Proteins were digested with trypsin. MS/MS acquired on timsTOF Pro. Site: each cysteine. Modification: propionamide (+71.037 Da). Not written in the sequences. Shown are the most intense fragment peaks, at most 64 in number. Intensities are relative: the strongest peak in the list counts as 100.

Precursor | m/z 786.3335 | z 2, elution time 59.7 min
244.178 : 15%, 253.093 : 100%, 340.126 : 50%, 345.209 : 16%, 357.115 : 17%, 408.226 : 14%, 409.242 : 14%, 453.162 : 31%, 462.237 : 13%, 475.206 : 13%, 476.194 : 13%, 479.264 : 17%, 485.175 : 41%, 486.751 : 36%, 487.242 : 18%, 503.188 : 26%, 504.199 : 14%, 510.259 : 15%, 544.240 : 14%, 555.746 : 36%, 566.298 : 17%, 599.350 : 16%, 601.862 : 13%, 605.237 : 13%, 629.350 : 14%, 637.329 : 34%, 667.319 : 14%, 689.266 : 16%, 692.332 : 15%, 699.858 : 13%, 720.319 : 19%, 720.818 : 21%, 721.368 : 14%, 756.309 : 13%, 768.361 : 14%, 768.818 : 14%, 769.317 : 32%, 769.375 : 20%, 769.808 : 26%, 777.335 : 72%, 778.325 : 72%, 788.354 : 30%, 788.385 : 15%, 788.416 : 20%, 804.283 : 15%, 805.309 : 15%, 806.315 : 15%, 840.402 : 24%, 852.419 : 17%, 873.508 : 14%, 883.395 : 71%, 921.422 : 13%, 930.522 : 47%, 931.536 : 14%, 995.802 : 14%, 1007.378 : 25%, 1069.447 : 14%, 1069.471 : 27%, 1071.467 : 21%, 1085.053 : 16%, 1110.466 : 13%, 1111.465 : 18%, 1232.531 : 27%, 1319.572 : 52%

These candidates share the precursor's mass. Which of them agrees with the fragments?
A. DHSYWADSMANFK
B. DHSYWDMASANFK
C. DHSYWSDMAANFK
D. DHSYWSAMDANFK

DHSYWDMASANFK, choice B.

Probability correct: 99%
Fragment annotation:
  253.093 b2
  777.335 parent-H2O(2+)
  883.395 y8
  1319.572 y11
  340.126 b3
  485.175 b4-H2O
  637.329 y6
  1232.531 y10
  1069.471 y9
  503.188 b4
  720.818 y12-NH3(2+) 13C
  720.319 y12-NH3(2+)
  479.264 y4
  566.298 y5
  689.266 b5
  804.283 b6
  768.361 y7
  408.226 y3
  462.237 y4-NH3